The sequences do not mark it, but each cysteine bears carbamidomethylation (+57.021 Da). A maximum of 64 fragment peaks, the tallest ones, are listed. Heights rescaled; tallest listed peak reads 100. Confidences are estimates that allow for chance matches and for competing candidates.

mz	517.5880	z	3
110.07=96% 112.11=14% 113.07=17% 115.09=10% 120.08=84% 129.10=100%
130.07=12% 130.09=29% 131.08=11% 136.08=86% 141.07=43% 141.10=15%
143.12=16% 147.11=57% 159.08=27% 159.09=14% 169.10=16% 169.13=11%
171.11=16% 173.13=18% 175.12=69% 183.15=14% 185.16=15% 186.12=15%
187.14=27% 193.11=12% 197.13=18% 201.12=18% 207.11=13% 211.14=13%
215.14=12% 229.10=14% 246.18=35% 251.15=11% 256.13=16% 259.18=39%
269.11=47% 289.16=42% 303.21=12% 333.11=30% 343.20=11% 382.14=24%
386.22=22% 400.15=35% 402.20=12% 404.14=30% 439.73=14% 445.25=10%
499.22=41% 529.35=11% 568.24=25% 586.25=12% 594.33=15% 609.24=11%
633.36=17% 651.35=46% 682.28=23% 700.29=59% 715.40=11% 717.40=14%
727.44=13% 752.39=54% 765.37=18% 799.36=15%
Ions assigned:
147.11  y1 +K
246.18  y2 +V
594.33  y5 +SFN
651.35  y6 +G
752.39  y7 +T
269.11  b2 +HM
400.15  b3 +M
499.22  b4 +V
586.25  b5 +S
700.29  b6 +N
799.36  b7 +V
129.10  y1-H2O
130.09  y1-NH3
343.20  y3-NH3
382.14  b3-H2O
568.24  b5-H2O
682.28  b6-H2O
131.08  internal-TG-CO
141.07  internal-TG-H2O
159.08  internal-TG
173.13  internal-VT-CO
201.12  internal-VT
110.07  imm. H
120.08  imm. F
First choice: HMMVSNVTGSFNVK
Confidence: 0.99
Mass error: +2.6 ppm
Matched intensity: 54%
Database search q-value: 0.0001
Protein match: YceI-like family protein (MXAN_5877, Q1D009)
Protein positions: 39-52
Neutral mass: 1549.742 Da
Residues whose order the peaks leave open: H1-M2, S10-N12

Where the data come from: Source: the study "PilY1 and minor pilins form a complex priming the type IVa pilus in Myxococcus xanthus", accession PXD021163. The sample was taken from Myxococcus xanthus DK 1622. Sample details: strain: DK1622 derivative. Proteolysis: trypsin. MS instrument: Q Exactive.